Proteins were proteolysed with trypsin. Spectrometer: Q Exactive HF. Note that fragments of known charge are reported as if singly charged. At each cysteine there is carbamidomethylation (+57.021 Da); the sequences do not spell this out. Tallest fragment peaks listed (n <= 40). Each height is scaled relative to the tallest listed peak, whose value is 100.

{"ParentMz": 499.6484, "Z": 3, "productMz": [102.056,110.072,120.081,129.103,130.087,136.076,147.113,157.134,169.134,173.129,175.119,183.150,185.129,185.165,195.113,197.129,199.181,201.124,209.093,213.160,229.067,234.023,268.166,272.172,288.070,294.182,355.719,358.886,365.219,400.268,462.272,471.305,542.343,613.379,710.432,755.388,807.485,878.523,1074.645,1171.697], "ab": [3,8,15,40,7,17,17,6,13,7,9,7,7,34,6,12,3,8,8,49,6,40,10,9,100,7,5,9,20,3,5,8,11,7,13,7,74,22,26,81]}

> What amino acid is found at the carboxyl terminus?
Residue: arginine (R).

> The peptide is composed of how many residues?
15 residues in total.

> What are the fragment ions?
internal PV-CO at 169.134 | y1 at 175.119 | a2 at 185.165 | internal PP at 195.113 | internal PV at 197.129 | b2 at 213.160 | internal PVA at 268.166 | y2 at 272.172 | internal PPV at 294.182 | y7^2 at 355.719 | internal PPVA at 365.219 | y3 at 400.268 | internal PPVAP at 462.272 | y4 at 471.305 | y5 at 542.343 | y6 at 613.379 | y7 at 710.432 | y8 at 807.485 | y9 at 878.523 | y11 at 1074.645 | y12 at 1171.697

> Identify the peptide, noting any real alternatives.
VLLPPVAPPAAAKPR, probability 99%